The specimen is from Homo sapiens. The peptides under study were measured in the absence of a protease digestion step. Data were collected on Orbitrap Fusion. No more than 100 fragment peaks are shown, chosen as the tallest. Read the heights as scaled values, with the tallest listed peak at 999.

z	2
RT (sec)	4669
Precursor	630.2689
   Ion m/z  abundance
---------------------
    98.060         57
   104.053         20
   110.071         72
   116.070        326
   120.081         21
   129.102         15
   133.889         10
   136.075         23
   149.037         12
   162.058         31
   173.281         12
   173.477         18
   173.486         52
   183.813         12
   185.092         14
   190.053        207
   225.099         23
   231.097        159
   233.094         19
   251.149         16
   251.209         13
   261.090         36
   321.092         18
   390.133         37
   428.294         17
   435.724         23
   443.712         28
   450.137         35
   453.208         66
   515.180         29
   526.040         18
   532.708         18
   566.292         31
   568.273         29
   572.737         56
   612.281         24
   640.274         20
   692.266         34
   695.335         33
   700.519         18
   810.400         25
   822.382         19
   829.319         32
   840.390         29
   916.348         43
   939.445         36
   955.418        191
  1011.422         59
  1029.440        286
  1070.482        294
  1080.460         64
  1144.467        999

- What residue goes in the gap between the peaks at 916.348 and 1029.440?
  Gap of 113.092 observed, consistent with residue mass 113.084 for leucine or isoleucine (L/I).

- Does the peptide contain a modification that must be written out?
  Yes, specifically acetylation on the N-terminus and oxidation on M1.

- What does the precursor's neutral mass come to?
  It is 1258.523 Da, since (m/z − 1.00728) × 2 gives that value.

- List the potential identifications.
  [Acetyl]-M[Oxidation]MEELHSLDP (confident, 98%)

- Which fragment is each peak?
  y1-H2O+ 98.060; Imm-M 104.053; Imm-H 110.071; y1+ 116.070; a1+ 162.058; b1+ 190.053; int HS 225.099; y2+ 231.097; int ME-CO 233.094; int LH 251.149; int ME 261.090; b2+ 321.092; int MEE 390.133; b3+ 450.137; int HSLD 453.208; b4-CH4SO+ 515.180; y5+ 568.273; b9++ 572.737; b5+ 692.266; y7+ 810.400; b6+ 829.319; b7+ 916.348; y8+ 939.445; b8-H2O+ 1011.422; b8+ 1029.440; y9+ 1070.482; b9-CH4SO+ 1080.460; b9+ 1144.467

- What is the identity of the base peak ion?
  m/z 1144.467: b9+, the first 9 residues (MMEELHSLD), charge 1+.

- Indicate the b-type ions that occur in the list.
  b1, b2, b3, b5, b6, b7, b8 and b9.

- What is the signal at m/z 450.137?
  mz=450.137; ion=b3+; description=the first 3 residues (MME), charge 1+